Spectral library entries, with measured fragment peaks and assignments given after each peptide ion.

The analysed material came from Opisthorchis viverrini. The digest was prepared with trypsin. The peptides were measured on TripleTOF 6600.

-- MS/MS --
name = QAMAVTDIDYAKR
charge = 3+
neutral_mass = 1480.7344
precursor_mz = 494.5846
104.0531 ... 13.7 immonium M
155.0814 ... 12.9
169.0983 ... 42.2
172.1115 ... 12.9 a2
200.1064 ... 35.4 b2
203.0874 ... 19.3 internal-AM
266.1480 ... 38.6
272.1689 ... 9.6
314.1055 ... 15.6
314.1212 ... 41.3 b3-NH3
326.2081 ... 32.2
351.2422 ... 32.2
379.2281 ... 100.0
379.2401 ... 28.3
379.2456 ... 22.4
379.2538 ... 16.1
423.2646 ... 35.4
488.5854 ... 94.5 precursor-H2O 3+
488.5971 ... 16.1
491.2385 ... 19.3
537.3066 ... 22.9 y4
652.3608 ... 25.7
677.3500 ... 16.1 y12 2+
699.3019 ... 36.3 b7-H2O
765.4047 ... 8.3
765.4343 ... 56.5 y6
880.4467 ... 6.8 y7
927.4227 ... 5.4 b9-H2O
981.4664 ... 9.6
981.5111 ... 75.6 y8
987.4938 ... 33.9
1080.5719 ... 86.9 y9
1151.6117 ... 61.1 y10
1282.6472 ... 61.1 y11
Conf.: firm

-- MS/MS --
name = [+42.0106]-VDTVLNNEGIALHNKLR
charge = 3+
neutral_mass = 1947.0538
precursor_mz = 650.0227
114.0916 ... 9.7 a1
142.0872 ... 13.8 b1
173.1262 ... 3.2
189.0859 ... 6.3 internal-DT-CO
199.0735 ... 4.0 internal-DT-H2O
217.0826 ... 2.5 internal-DT
257.1128 ... 6.4 b2
298.1412 ... 5.1 internal-DTV-H2O
312.1643 ... 2.6
316.1495 ... 2.5 internal-DTV
330.1651 ... 3.2 a3
340.1483 ... 14.1 b3-H2O
340.1596 ... 6.7
358.1469 ... 2.7
358.1559 ... 3.4 b3
358.1685 ... 13.8
411.2265 ... 2.8
439.2182 ... 20.9 b4-H2O
439.2354 ... 5.7
457.2172 ... 3.9
457.2369 ... 9.2 b4
471.2190 ... 2.3 internal-LNNE
596.9980 ... 3.4
632.8480 ... 4.4 y11 2+
644.0191 ... 3.6 precursor-H2O 3+
667.3764 ... 1.9
667.3914 ... 3.3
667.4080 ... 2.1 y5
690.3937 ... 3.0
690.4022 ... 3.9
746.4001 ... 16.4
746.9478 ... 14.9
780.4662 ... 2.3
795.9415 ... 6.7
795.9668 ... 8.1 y14 2+
795.9797 ... 6.4
796.4536 ... 8.0
846.4916 ... 2.7 y15 2+
851.5278 ... 7.5 y7
903.9811 ... 12.5
904.0057 ... 12.0 y16 2+
904.0382 ... 3.3
904.4554 ... 2.5
904.5003 ... 17.6 y16 2+ isotope
904.5251 ... 2.0
1021.5896 ... 2.1
1021.6060 ... 2.6
1021.6255 ... 6.6 y9
1021.6375 ... 2.7
1021.6599 ... 2.5
1264.7015 ... 2.5
1264.7148 ... 4.7 y11
1264.7365 ... 5.7
1378.7493 ... 35.5 y12
1389.7045 ... 6.3
1474.8309 ... 7.3 y13-NH3
1491.8418 ... 100.0 y13
1502.8158 ... 4.0
1573.8683 ... 4.4 y14-NH3
1590.9032 ... 21.2 y14
1691.9365 ... 8.2 y15
1691.9985 ... 7.6
1788.9447 ... 6.2 y16-H2O
1912.0200 ... 3.0
Conf.: firm

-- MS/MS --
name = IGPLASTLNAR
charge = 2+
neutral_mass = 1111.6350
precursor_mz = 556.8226
120.0775 ... 15.0
183.1460 ... 14.8
211.1458 ... 14.8 internal-PL
339.2148 ... 15.3
360.2138 ... 16.1
424.2847 ... 19.7
452.2837 ... 44.4 b5
471.7730 ... 93.7 y9 2+
473.2903 ... 14.8 y4
500.2886 ... 29.6 y10 2+
537.2385 ... 16.2
539.2729 ... 39.5
574.3340 ... 44.4 y5
609.3253 ... 16.2
656.3512 ... 14.0
659.3292 ... 14.8
661.3634 ... 98.7 y6
723.3340 ... 9.9
732.3618 ... 19.7
732.3959 ... 100.0 y7
732.4327 ... 16.2
746.8655 ... 11.2
758.4080 ... 14.0
774.3214 ... 9.0
783.7808 ... 9.9
787.4266 ... 9.9
813.4385 ... 9.9
827.4226 ... 10.0
845.4755 ... 29.6 y8
918.4254 ... 9.9
942.5508 ... 14.8 y9
943.5723 ... 11.2
999.5321 ... 9.9
999.6009 ... 9.9
1075.5215 ... 9.9
1095.6179 ... 14.0
Conf.: firm

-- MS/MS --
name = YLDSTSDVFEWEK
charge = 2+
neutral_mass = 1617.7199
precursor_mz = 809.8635
135.6560 ... 10.5
136.0769 ... 57.9 immonium Y
159.0910 ... 10.5 immonium W
170.0480 ... 10.6
249.1591 ... 100.0 a2
274.1161 ... 10.5
277.1539 ... 57.0 b2
374.1555 ... 15.0
392.1851 ... 15.8 b3
462.2462 ... 22.5
479.2261 ... 15.9
551.2852 ... 14.9
596.2490 ... 10.5
605.2802 ... 10.5 y10-H2O 2+
699.4351 ... 10.5
728.3135 ... 10.6
729.3766 ... 10.5
738.3218 ... 21.1
782.3469 ... 10.5
799.3712 ... 10.5
825.3159 ... 10.6
837.4130 ... 26.4 y6
924.4194 ... 10.5
952.4666 ... 10.5
953.4292 ... 17.2
1039.4736 ... 43.6 y8
1068.0917 ... 10.5
1070.5414 ... 8.8
1122.4913 ... 21.1 y9-H2O
1129.0890 ... 10.5
1140.5092 ... 26.3 y9
1157.5134 ... 15.8 b10
1165.6686 ... 11.9
1219.4915 ... 11.9
1227.4779 ... 10.5
1227.5507 ... 26.4 y10
1228.5209 ... 10.5
1306.5432 ... 26.3
1324.6271 ... 11.9
1325.5906 ... 11.9 b11-H2O
1342.5206 ... 31.6
1342.5627 ... 73.7 y11
1342.6105 ... 67.5
1342.6682 ... 10.5
1607.3396 ... 8.8
1618.6263 ... 16.1
Conf.: firm